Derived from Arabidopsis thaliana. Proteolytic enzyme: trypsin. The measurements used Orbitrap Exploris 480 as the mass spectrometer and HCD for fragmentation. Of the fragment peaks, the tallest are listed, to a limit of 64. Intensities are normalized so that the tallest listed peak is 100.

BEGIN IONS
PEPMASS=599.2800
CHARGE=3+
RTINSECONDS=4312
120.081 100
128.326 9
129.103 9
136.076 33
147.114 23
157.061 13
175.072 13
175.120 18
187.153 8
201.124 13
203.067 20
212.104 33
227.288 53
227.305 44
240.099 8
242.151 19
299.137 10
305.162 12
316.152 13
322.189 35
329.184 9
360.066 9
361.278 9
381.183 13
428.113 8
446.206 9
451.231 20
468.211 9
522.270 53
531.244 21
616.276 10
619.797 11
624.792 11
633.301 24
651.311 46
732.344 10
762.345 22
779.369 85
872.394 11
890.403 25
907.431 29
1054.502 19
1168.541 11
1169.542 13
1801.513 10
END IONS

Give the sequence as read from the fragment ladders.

From precursor m/z 599.2800 and charge 3+, the neutral mass comes to 1794.818 Da.

y ladder as read from the C-terminus, with water plus a proton (19.018) as the base:
y1 175.120: +156.102 = R
y2 322.189: +147.069 = F
y3 451.231: +129.042 = E
y4 522.270: +71.039 = A
y5 651.311: +129.041 = E
y6 779.369: +128.058 = Q
y7 907.431: +128.062 = Q
y8 1054.502: +147.071 = F
y9 1168.541: +114.039 = N
Final y -> MH+: 627.28 = a stretch that the mass alone does not identify

b series, read from the N-terminus, beginning at a proton (1.007):
b2 203.067: +202.060 = a gap that could be A + M, or D + S
b3 316.152: +113.085 = L/I
b5 531.244: +215.092 = a gap that could be N + T, or Q + S

From b 531.244, y 1168.541 and the neutral mass: 97.05 = P

Sequence with mass gaps: <202.060>L<215.092>PNFQQEAEFR. Read L as L or I.

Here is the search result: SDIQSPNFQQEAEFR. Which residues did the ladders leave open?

202.060 Da is SD, whose residues add up to 202.059.
215.092 Da is QS, whose residues add up to 215.091.
Peptide mass: 1794.817 Da (calculated).

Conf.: very strong, 99%
Peak assignments: [(175.12, "y1"), (322.19, "y2"), (451.23, "y3"), (522.27, "y4"), (651.31, "y5"), (779.37, "y6"), (907.43, "y7"), (1054.50, "y8"), (1168.54, "y9"), (633.30, "y10²⁺"), (203.07, "b2"), (316.15, "b3"), (531.24, "b5"), (305.16, "y2-NH3"), (762.35, "y6-NH3"), (381.18, "y6-H2O²⁺"), (890.40, "y7-NH3"), (624.79, "y10-NH3²⁺"), (175.07, "a2"), (212.10, "int. PN"), (242.15, "int. IQ"), (299.14, "int. SPN"), (329.18, "int. IQS"), (446.21, "int. SPNF"), (120.08, "immonium F"), (1169.54, "y9+i")]